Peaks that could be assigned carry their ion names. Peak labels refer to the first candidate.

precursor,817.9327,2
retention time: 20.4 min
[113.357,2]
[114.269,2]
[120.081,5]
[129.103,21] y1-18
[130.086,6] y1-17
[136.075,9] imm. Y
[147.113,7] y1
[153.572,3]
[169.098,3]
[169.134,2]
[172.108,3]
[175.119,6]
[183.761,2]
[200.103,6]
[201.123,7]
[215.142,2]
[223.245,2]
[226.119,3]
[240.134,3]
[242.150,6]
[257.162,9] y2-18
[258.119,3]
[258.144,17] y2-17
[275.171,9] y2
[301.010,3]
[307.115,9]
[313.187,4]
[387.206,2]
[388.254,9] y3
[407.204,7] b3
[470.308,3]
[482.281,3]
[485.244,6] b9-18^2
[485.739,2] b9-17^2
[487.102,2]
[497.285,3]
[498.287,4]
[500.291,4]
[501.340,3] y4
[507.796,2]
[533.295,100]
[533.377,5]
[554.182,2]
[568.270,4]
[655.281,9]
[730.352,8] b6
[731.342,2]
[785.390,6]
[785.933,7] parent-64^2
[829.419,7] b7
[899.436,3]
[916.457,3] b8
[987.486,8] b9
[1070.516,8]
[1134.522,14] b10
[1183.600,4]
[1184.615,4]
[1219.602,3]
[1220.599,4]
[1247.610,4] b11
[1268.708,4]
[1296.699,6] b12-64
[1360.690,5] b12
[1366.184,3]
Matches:
1. RYSPPEVSAM(ox)ILQK - 99%
Mods: oxidation on M10 | Molecular formula: C72H119N19O22S | Matched intensity: 39% | Cleavages seen: 9 of 13 | From protein: Chaperone protein DnaK (dnaK, A0A0K2GDF1) | Residues: 109-122 | Neutral mass: 1633.851 Da | Residues whose order the peaks leave open: R1-S3, P4-E6

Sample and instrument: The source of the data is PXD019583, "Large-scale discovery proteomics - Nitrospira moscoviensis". The biological material was derived from Nitrospira moscoviensis. Sample conditions: strain: M-1; genome: NZ_CP011801.1; material: cells; medium: NOB mineral salts medium with nitrite; setting: membrane bioreactor, steady state; extract: membrane protein fraction (DDM solubilised). For digestion, trypsin was used. Acquisition was done on Q Exactive.